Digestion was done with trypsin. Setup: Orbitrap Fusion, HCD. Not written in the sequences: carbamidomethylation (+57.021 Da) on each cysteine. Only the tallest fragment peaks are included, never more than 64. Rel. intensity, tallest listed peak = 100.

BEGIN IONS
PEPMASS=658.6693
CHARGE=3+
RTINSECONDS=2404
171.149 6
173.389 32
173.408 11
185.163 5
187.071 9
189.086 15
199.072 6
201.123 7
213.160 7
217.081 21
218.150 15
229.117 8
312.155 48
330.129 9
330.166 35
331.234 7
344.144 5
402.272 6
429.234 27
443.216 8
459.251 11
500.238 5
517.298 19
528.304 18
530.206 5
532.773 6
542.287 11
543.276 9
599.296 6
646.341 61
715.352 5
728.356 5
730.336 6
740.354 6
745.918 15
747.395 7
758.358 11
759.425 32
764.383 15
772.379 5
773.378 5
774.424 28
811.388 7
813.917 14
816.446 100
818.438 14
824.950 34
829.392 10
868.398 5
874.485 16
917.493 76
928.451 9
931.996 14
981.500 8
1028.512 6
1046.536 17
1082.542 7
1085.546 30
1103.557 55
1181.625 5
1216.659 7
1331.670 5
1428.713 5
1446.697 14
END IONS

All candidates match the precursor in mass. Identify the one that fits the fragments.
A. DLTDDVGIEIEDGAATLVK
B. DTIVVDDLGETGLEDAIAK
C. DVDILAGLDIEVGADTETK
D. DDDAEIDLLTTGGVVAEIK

B, which is DTIVVDDLGETGLEDAIAK. Counting the matched b and y ions gives 4 for A, 19 for B, 2 for C and 0 for D.

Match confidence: firm, 99%
Assigned peaks:
185.163: int(IV-CO)
187.071: int(GE)
189.086: a2
199.072: b2-H2O
201.123: y2-NH3
213.160: int(IV)
217.081: b2
218.150: y2
229.117: int(DL)
312.155: b3-H2O
330.129: int(VDD)
330.166: b3
331.234: y3
344.144: int(DDL)
402.272: y4
429.234: b4
443.216: int(VDDL)
459.251: y9++
517.298: y5
528.304: b5
543.276: y11-H2O++
646.341: y6
758.358: b7
759.425: y7
764.383: y15-H2O++
773.378: y15++
813.917: y16-H2O++
816.446: y8
917.493: y9
1046.536: y10
1085.546: y11-H2O
1103.557: y11
1331.670: y13
1446.697: y14